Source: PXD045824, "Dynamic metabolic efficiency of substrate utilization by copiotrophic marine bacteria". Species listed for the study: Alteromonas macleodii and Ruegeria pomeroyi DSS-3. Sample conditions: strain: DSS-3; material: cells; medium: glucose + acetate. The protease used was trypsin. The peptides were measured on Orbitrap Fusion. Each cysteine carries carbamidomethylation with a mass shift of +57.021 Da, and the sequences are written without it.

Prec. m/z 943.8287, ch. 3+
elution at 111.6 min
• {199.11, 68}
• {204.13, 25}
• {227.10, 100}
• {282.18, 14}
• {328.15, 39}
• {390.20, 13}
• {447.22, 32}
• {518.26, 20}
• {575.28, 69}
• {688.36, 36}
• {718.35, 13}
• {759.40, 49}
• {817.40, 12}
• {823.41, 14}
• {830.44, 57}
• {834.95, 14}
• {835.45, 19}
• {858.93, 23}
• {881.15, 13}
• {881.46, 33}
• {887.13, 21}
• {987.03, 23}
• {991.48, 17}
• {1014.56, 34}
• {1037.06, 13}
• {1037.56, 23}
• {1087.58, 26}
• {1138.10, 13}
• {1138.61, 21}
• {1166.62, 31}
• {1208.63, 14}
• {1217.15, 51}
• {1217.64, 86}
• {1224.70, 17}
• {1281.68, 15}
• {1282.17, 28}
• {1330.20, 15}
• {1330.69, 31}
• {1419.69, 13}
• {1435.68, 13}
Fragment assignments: 204.13 [y2 +GK] | 390.20 [y4 +GE] | 447.22 [y5 +G] | 518.26 [y6 +A] | 575.28 [y7 +G] | 688.36 [y8 +L] | 759.40 [y9 +A] | 830.44 [y10 +A] | 1014.56 [y12 +AI] | 1224.70 [y14 +PI] | 834.95 [y18(2+)] | 1037.06 [y21(2+) +TFR] | 1087.58 [y22(2+) +T] | 1138.10 [y23(2+) +T] | 1166.62 [y24(2+) +G] | 1217.15 [y25(2+) +T] | 887.13 [y27(3+) +PE] | 1208.63 [y25-NH3(2+)] | 199.11 [PE-CO internal] | 227.10 [PE internal] | 282.18 [PIA internal] | 328.15 [PET internal] | 835.45 [y18(2+) M+1] | 1037.56 [y21(2+) M+1] | 1138.61 [y23(2+) M+1] | 1217.64 [y25(2+) M+1]
Hits:
1) GIPETGTTTFRPPYSPIAIAALGAGGEGK [0.99]
Modifications: none | Formula: C127H201N33O40 | Theoretical neutral mass: 2828.4709 Da | Share of listed intensity explained: 77% | Bonds covered: 17 of 28 | Source protein: Sarcosine oxidase, alpha subunit family (SPO1746, Q5LSM1) | Residues: 555-583 | Observed mass: 2828.464 Da | Stretches of unproven order: G1-I2, P3-E4, T9-R11, P12-S15, P16-I17, A18-I19, G26-E27, G28-K29